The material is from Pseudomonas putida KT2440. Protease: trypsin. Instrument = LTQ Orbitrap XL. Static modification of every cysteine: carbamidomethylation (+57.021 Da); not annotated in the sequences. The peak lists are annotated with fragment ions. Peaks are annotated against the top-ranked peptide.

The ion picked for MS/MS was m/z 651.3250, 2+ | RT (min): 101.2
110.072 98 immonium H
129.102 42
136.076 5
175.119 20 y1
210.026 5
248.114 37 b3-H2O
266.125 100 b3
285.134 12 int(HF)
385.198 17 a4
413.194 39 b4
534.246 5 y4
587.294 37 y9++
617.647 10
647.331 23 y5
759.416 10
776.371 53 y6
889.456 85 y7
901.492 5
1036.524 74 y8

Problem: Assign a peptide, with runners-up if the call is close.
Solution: GAHFIELACQR (secure, 99%)

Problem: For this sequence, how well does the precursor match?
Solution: Using the theoretical m/z of 651.3246, one obtains an error of +0.6 ppm.

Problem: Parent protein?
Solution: Methylcrotonyl-CoA carboxylase biotin-containing subunit beta (mccB, Q88FM4), residues 356 to 366.